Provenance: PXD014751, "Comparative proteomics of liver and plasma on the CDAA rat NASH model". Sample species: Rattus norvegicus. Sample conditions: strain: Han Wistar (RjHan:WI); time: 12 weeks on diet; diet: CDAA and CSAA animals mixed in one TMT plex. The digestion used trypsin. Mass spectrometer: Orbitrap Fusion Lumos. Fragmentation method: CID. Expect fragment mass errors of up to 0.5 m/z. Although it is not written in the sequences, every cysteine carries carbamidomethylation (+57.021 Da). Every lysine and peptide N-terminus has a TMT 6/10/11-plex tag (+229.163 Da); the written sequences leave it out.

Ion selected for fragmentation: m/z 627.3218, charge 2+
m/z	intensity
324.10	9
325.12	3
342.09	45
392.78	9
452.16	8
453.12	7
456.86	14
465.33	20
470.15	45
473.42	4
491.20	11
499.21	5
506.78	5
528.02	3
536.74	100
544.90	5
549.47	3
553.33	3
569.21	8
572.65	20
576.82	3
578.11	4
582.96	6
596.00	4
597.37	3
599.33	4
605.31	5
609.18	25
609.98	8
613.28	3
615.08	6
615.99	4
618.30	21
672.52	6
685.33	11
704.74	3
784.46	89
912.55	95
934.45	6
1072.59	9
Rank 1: VGADLVQCY - very high, 99%
Modified residues: only the fixed ones; Chemical formula: C52[13C]4H89N12[15N]O17S; Monoisotopic mass: 1252.6325 Da; Precursor mass error: -2.7 ppm; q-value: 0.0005; Protein's organism: Rattus norvegicus; Residues whose order the peaks leave open: V1-L5
Peak annotations:
- y2+, 342.09
- y3+, 470.15
- y4+, 569.21
- b5+, 685.33
- b6+, 784.46
- b7+, 912.55
- b8+, 1072.59
- y2-H2O+, 324.10
- y3-H2O+, 452.16
- precursor-H2O++, 618.30